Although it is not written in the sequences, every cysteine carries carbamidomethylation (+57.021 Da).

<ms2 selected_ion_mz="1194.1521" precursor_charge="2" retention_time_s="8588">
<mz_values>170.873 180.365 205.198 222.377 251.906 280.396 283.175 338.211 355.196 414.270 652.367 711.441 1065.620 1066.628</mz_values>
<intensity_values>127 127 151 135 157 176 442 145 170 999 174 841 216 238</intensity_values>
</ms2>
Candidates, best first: {"(pyro)-QILLGPNTGLSGGM(ox)PGALPSLPGKI": "55%"}
Annotation: 414.270 y4; 711.441 y7; 338.211 b3; 283.175 internal PGK; 355.196 internal SLPG

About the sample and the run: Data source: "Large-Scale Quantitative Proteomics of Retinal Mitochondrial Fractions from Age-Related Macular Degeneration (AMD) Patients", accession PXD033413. Derived from Homo sapiens. Sample conditions: material: retinal pigment epithelium, organelle-enriched fraction; clinical group: early AMD (Minnesota Grading System stage 2). Protease used: trypsin. Spectrometer: Orbitrap Fusion Lumos.